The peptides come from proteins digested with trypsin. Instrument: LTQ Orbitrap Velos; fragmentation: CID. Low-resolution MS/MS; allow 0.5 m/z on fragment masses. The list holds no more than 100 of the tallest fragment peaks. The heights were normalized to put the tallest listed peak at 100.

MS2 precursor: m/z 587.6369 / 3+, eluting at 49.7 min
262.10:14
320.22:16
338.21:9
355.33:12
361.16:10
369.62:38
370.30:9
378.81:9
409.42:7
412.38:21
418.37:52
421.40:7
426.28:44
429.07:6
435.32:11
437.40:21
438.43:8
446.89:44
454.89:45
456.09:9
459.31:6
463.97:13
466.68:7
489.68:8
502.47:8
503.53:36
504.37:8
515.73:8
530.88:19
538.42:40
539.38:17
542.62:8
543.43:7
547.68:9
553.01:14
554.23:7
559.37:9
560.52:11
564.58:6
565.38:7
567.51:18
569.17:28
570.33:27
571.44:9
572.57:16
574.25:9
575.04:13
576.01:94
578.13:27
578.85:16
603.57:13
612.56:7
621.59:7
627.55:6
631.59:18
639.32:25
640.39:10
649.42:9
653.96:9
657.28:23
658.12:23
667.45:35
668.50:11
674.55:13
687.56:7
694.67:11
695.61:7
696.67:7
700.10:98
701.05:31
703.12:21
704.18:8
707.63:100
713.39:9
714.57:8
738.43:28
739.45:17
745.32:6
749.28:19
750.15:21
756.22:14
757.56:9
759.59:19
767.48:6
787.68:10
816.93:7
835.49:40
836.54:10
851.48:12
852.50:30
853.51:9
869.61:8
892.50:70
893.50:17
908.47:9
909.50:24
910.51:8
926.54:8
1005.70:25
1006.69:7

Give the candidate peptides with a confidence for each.
QDLYHVIGPAETVYR
Confidence: almost certain

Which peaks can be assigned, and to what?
{"y2": 338.21, "b6(2+)": 378.81, "y7(2+)": 418.37, "b7-H2O(2+)": 426.28, "b7(2+)": 435.32, "y3": 437.40, "y3 M+1": 438.43, "y8(2+)": 446.89, "b8-H2O(2+)": 454.89, "b8(2+)": 463.97, "y9(2+)": 503.53, "y4": 538.42, "y4 M+1": 539.38, "y10(2+)": 553.01, "y11(2+)": 621.59, "b5-H2O": 639.32, "b5-H2O M+1": 640.39, "y5-H2O": 649.42, "b5": 657.28, "y5": 667.45, "y5 M+1": 668.50, "y12(2+)": 703.12, "y6": 738.43, "y6 M+1": 739.45, "y13(2+)": 759.59, "y14(2+)": 816.93, "y7": 835.49, "y7 M+1": 836.54, "b7": 869.61, "y8": 892.50, "y8 M+1": 893.50, "b8": 926.54, "y9": 1005.70, "y9 M+1": 1006.69}